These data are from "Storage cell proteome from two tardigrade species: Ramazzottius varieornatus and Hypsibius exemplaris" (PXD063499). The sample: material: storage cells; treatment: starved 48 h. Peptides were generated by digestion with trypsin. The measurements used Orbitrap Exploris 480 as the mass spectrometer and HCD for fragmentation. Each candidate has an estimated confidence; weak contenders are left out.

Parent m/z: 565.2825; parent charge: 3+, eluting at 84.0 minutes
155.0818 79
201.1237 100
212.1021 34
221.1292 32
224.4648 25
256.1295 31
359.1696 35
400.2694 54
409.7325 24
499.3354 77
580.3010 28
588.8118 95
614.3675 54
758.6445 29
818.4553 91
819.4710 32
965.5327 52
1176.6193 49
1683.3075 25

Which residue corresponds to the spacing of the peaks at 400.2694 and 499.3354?
The gap equals 99.0660 and corresponds to valine (V), which has a residue mass of 99.0684.

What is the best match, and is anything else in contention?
{"GPTFDPNFGFDVPRK": 0.99}

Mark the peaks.
b2+ = 155.0818; internal-PN = 212.1021; b3+ = 256.1295; internal-PNF = 359.1696; y3+ = 400.2694; y7++ = 409.7325; y4+ = 499.3354; y10-NH3++ = 580.3010; y10++ = 588.8118; y5+ = 614.3675; y7+ = 818.4553; y8+ = 965.5327; y10+ = 1176.6193

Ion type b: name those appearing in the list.
b2 and b3.

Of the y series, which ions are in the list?
y3, y4, y5, y7, y8 and y10.

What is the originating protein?
NADH dehydrogenase [ubiquinone] 1 beta subcomplex subunit 7 (RvY_14659-1, A0A1D1VTR3, Ramazzottius varieornatus), residues 32 to 46.

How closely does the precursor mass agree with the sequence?
From the calculated m/z, 565.2826, an error of -0.2 ppm follows.